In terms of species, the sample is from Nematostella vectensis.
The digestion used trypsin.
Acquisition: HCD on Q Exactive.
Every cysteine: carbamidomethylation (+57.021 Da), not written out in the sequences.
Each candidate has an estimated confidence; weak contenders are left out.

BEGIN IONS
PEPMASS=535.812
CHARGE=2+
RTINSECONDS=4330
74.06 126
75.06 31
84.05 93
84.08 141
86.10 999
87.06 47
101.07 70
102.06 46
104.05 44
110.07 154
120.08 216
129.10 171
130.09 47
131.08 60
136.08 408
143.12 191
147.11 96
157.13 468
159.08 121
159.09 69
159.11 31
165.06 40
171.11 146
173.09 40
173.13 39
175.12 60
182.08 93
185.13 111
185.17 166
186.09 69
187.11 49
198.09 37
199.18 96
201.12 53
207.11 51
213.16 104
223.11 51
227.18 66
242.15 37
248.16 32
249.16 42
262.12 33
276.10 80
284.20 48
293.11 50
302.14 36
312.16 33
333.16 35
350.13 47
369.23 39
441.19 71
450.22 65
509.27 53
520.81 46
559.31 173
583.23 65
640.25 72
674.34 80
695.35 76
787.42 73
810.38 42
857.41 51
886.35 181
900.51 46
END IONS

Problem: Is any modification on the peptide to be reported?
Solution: No reportable modification.

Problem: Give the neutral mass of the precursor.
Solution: Taking the proton mass 1.00728 off the m/z and then multiplying by 2 gives 1069.609 Da.

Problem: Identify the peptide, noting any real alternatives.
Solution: AVIIDPVDTK - high, 99%

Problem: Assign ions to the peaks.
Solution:
- 74.06: immonium T
- 84.08: immonium K-NH3
- 86.10: immonium L/I
- 129.10: y1-H2O
- 130.09: y1-NH3
- 143.12: a2
- 147.11: y1
- 171.11: b2
- 248.16: y2
- 284.20: b3
- 312.16: internal DPV
- 559.31: y5
- 674.34: y6
- 787.42: y7
- 900.51: y8